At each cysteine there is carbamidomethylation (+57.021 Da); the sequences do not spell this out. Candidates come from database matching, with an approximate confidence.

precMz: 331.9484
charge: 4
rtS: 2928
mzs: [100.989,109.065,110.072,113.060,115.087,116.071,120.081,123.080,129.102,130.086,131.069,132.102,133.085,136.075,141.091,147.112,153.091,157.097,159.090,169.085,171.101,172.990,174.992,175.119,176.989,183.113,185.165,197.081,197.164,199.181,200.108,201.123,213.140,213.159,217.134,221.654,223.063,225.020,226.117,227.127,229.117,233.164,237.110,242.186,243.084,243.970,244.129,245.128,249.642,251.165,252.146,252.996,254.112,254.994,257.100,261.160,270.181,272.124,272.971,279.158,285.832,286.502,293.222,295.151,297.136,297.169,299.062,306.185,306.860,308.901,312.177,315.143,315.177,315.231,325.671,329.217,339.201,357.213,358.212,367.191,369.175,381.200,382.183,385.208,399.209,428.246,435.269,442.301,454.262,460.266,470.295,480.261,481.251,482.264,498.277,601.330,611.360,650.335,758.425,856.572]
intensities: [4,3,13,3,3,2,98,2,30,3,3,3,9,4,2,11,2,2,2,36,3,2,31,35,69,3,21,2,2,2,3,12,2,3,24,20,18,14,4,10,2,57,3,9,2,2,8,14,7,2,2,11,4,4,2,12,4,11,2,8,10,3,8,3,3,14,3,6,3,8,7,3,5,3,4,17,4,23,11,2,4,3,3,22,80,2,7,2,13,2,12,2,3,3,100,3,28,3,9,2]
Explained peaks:
  175.119 y1
  312.177 y2
  399.209 y3
  200.108 y3++
  498.277 y4
  249.642 y4++
  611.360 y5
  306.185 y5++
  758.425 y6
  428.246 y7++
  285.832 y7+++
  242.186 b2
  357.213 b3
  470.295 b4
  295.151 y2-NH3
  381.200 y3-H2O
  382.183 y3-NH3
  480.261 y4-H2O
  481.251 y4-NH3
  339.201 b3-H2O
  329.217 a3
  442.301 a4
  185.165 int(IV-CO)
  201.123 int(DL-CO)
  213.159 int(IV)
  217.134 int(PF-CO)
  229.117 int(DL)
  233.164 int(FI-CO)
  244.129 int(KD)
  245.128 int(PF)
  261.160 int(FI)
  358.212 int(LPF)
  454.262 int(KDLP)
  110.072 imm(H)
  120.081 imm(F)
Suggested sequence: LKDLPFIVSHR
Assignment confidence: 99%
Modifications: none
Organism: Homo sapiens

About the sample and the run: Derived from Homo sapiens. Sample conditions: material: ejaculated spermatozoa. enzyme=trypsin. Fragment ions were generated by HCD.